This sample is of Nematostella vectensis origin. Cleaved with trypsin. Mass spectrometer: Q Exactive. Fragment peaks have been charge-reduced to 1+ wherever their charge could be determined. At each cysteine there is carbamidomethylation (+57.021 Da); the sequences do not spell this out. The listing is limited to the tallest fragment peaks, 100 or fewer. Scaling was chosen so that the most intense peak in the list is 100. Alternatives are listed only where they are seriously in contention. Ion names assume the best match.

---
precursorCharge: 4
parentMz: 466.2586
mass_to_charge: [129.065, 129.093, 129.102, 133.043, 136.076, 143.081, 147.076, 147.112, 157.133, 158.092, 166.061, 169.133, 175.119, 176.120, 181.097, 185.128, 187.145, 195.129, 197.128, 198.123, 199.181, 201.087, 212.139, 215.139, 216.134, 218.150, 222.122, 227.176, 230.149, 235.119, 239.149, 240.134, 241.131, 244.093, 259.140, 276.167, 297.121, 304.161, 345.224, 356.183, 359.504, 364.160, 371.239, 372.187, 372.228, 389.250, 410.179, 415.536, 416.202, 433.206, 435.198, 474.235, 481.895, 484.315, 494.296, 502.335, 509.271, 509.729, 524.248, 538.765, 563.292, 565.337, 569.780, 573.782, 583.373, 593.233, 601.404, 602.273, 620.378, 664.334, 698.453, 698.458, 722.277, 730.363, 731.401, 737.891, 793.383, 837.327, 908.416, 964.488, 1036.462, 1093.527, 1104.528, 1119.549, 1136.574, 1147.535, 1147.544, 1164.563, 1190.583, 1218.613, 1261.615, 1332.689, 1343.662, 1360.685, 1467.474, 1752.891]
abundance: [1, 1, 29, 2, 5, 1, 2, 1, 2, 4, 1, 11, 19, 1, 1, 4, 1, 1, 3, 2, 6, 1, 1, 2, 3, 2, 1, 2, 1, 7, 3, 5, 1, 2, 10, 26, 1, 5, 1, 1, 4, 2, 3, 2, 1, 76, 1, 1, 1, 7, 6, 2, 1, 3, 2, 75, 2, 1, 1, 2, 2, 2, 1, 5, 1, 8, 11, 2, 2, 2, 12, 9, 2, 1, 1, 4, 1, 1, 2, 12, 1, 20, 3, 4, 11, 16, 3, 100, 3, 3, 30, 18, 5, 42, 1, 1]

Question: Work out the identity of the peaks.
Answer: 175.119 is y_1 +R; 276.167 is y_2 +T; 389.250 is y_3 +L; 195.129 is y_3(2+); 502.335 is y_4 +L; 601.404 is y_5 +V; 698.458 is y_6 +P; 372.187 is b_3 +KQD; 602.273 is b_5 +ET; 730.363 is b_6 +K; 964.488 is b_8 +PH; 1093.527 is b_9 +E; 1164.563 is b_10 +A; 1261.615 is b_11 +P; 1360.685 is b_12 +V; 158.092 is y_1-NH3; 259.140 is y_2-NH3; 371.239 is y_3-H2O; 372.228 is y_3-NH3; 239.149 is b_2-H2O; 240.134 is b_2-NH3; 474.235 is b_8-NH3(2+); 1147.535 is b_10-NH3; 573.782 is b_10-H2O(2+); 1343.662 is b_12-NH3; 1136.574 is a_10; 1332.689 is a_12; 169.133 is internal PV-CO; 187.145 is internal LT-CO; 197.128 is internal PV; 199.181 is internal LL-CO; 201.087 is internal EA; 212.139 is internal TK-H2O; 215.139 is internal LT; 227.176 is internal LL; 230.149 is internal TK; 235.119 is internal PH; 244.093 is internal QD; 364.160 is internal PHE; 435.198 is internal PHEA

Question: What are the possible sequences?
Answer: KQDETKPHEAPVLLTR
Posterior probability: 99%

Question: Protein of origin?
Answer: Hypoxia up-regulated protein 1 (NEMVEDRAFT_v1g172038, A7SM46), residues 885 to 900.

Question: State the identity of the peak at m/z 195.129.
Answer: For m/z 195.129, the assignment is y_3(2+): the last 3 residues (LTR), charge 2+.